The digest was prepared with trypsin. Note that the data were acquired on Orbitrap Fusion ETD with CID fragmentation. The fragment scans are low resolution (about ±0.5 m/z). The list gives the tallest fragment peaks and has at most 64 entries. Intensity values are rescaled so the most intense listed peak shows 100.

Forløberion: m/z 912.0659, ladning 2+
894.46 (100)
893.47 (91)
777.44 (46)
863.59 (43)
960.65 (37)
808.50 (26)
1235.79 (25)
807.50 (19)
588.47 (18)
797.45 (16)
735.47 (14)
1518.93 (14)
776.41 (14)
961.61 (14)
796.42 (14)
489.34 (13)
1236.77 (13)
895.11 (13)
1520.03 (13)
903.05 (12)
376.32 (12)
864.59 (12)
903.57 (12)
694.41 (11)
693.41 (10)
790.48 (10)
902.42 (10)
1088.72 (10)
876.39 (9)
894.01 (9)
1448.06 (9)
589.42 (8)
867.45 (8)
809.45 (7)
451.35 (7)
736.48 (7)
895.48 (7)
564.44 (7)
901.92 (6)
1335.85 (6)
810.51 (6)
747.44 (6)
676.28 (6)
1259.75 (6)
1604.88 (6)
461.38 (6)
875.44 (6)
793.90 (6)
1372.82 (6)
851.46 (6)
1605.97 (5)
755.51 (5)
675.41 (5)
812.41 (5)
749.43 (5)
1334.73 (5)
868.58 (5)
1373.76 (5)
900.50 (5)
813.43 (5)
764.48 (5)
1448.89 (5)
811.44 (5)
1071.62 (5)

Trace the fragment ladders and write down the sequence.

At charge 2+, a precursor m/z of 912.0659 gives a neutral mass of 1822.117 Da.

y ions: C-terminus first, starting mass water plus a proton (19.018):
y1 451.35: +432.33 = K(+304.21)
y2 564.44: +113.09 = L/I
y3 693.41: +128.97 = E
y4 764.48: +71.07 = A
y5 863.59: +99.11 = V
y6 960.65: +97.06 = P
y7 1088.72: +128.07 = Q
y8 1235.79: +147.07 = F
y9 1334.73: +98.94 = V
y10 1448.06: +113.33 = L/I
From the final y ion to the full peptide (MH+): 375.06 = A with the terminal +304.21

b ladder from the N-terminus, baseline proton = 1.007:
b1 376.32: +375.31 = A with the terminal +304.21
b2 489.34: +113.02 = L/I
b3 588.47: +99.13 = V
b4 735.47: +147.00 = F
b ion 1259.75: +524.28 = a gap, not read here
b ion 1372.82: +113.07 = L/I
Spacing between the final b ion and MH+ minus water: 432.29 = K(+304.21)

Record: peptide [iTRAQ8plex]-ALVFQPVAELK[iTRAQ8plex], matched; mass 1822.118 Da, calculated. These steps cannot tell L from I.

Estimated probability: 99%
Peak identities: y1 = 451.35, y2 = 564.44, y3 = 693.41, y4 = 764.48, y5 = 863.59, y6 = 960.65, y7 = 1088.72, y8 = 1235.79, y9 = 1334.73, y10 = 1448.06, b1 = 376.32, b2 = 489.34, b3 = 588.47, b4 = 735.47, b9 = 1259.75, b10 = 1372.82, y3-H2O = 675.41, y4-NH3 = 747.44, y7-NH3 = 1071.62, a2 = 461.38, prec-H2O²⁺ = 903.05, b3 M+1 = 589.42, b4 M+1 = 736.48, y5 M+1 = 864.59, y6 M+1 = 961.61, y8 M+1 = 1236.77, b10 M+1 = 1373.76, y10 M+1 = 1448.89